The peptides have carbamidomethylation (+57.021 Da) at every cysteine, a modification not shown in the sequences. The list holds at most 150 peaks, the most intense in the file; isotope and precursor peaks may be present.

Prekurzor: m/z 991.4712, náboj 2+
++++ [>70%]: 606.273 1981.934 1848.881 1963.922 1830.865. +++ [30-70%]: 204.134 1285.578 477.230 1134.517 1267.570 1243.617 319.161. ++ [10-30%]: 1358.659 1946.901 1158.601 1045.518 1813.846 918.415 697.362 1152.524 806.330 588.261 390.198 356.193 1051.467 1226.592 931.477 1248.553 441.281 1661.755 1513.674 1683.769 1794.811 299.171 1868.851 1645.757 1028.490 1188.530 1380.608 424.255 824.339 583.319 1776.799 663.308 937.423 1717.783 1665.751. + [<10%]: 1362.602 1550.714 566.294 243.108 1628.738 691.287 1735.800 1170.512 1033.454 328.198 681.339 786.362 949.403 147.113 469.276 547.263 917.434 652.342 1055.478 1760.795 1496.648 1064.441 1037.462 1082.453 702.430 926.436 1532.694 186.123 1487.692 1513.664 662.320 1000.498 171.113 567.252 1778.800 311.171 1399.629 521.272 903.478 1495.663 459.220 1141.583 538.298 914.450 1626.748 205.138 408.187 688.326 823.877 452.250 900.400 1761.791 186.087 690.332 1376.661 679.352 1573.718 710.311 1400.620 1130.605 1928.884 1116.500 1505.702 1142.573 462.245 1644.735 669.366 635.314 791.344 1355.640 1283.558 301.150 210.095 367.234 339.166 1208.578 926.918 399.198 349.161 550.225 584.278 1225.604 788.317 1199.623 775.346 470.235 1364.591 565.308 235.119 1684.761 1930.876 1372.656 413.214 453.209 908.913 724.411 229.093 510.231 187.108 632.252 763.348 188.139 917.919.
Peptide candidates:
- IGQGLNNPHNLW(diox)ESADGK	probable, 90%
Calculated monoisotopic mass: 1980.9290 Da; Mass error: -0.6 ppm; Matched intensity: 56%; Cleavages seen: 17 of 17; Protein: YNCE-like beta-propeller domain-containing protein (NCAV_0415, A0A2K5APS5); Organism: Candidatus Nitrosocaldus
Ion assignments: 147.113 y1; 171.113 b2; 186.087 int GQ; 186.123 y2-H2O; 187.108 y2-NH3; 204.134 y2; 205.138 y2 13C; 229.093 int NN; 235.119 int PH; 243.108 int GQG; 299.171 b3; 301.150 y3-H2O; 319.161 y3; 328.198 a4; 339.166 b4-NH3; 349.161 int NPH; 356.193 b4; 390.198 y4; 399.198 int GLNN; 413.214 int QGLN; 441.281 a5; 452.250 b5-NH3; 459.220 y5-H2O; 462.245 int PHNL; 469.276 b5; 477.230 y5; 565.308 b6-H2O; 566.294 b6-NH3; 583.319 b6; 588.261 y6-H2O; 606.273 y6; 669.366 a7; 679.352 b7-H2O; 697.362 b7; 806.330 y7-H2O; 823.877 b15-NH3 2+; 824.339 y7; 903.478 a9; 914.450 b9-NH3; 918.415 b17 2+; 931.477 b9; 937.423 y8; 1028.490 b10-NH3; 1033.454 y9-H2O; 1045.518 b10; 1051.467 y9; 1130.605 a11; 1141.583 b11-NH3; 1158.601 b11; 1170.512 y10-H2O; 1188.530 y10; 1267.570 y11-H2O; 1285.578 y11; 1358.659 b12-H2O; 1376.661 b12; 1399.629 y12; 1487.692 b13-H2O; 1495.663 y13-H2O; 1496.648 y13-NH3; 1505.702 b13; 1513.664 y13; 1626.748 y14; 1645.757 b15-H2O; 1665.751 y15-H2O; 1683.769 y15; 1684.761 y15 13C; 1760.795 b16-H2O; 1761.791 b16-H2O 13C; 1778.800 b16; 1794.811 y16-NH3; 1868.851 y17; 1981.934 parent

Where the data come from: The analysed material came from Candidatus Nitrosocaldus cavascurensis. The sample: material: cell membrane fraction; medium: freshwater medium with 1 mM ammonium chloride and 1 mM pyruvate; setting: bioreactor batch culture at 68 °C, pH 7.0; extract: n-dodecyl-beta-D-maltoside solubilized membrane proteins, blue-native PAGE gel bands. The peptides come from proteins digested with trypsin. Data were collected on Q Exactive HF. Multiply charged fragments may be listed at their singly charged m/z, since the data were charge-deconvoluted.